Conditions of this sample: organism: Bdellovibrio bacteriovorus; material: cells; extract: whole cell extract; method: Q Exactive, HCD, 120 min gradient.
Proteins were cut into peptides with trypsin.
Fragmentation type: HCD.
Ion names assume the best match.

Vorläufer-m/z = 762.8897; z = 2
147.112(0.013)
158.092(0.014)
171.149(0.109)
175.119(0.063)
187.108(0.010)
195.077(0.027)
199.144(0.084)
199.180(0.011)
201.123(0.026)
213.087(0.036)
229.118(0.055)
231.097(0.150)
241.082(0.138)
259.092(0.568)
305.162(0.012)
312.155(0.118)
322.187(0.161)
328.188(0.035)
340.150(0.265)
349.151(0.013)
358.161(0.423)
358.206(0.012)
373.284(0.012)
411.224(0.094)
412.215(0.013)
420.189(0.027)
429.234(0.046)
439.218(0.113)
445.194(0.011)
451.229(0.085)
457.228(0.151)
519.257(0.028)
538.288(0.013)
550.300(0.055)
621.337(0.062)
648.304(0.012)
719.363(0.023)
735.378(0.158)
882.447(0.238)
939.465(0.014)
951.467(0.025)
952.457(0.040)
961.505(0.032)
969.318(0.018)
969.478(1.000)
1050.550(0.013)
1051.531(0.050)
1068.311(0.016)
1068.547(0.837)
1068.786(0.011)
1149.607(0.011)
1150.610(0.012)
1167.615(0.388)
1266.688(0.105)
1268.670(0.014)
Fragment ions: y(1)-17 (158.092), int. VV-28 (171.149), y(1) (175.119), int. VS (187.108), int. VV (199.144), int. EV-28 (201.123), int. EV (229.118), a(2) (231.097), b(2)-18 (241.082), b(2) (259.092), y(2)-17 (305.162), y(2) (322.187), int. EVV (328.188), b(3)-18 (340.150), int. SFN (349.151), b(3) (358.161), int. SFNA (420.189), a(4) (429.234), b(4)-18 (439.218), y(3) (451.229), b(4) (457.228), b(5)-18 (538.288), y(4) (550.300), y(5) (621.337), y(6) (735.378), y(7) (882.447), y(8)-18 (951.467), y(8)-17 (952.457), y(8) (969.478), y(9) (1068.547), y(10)-18 (1149.607), y(10)-18 13C (1150.610), y(10) (1167.615), y(11) (1266.688)
Top candidate: EEVVVSFNAVEFR
Match confidence: confident, 99%
Molecular formula: C69H105N17O22
Precursor mass error: +1.9 ppm
Share of listed intensity explained: 90%
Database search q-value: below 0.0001
Organism: Bdellovibrio bacteriovorus
Observed mass: 1523.765 Da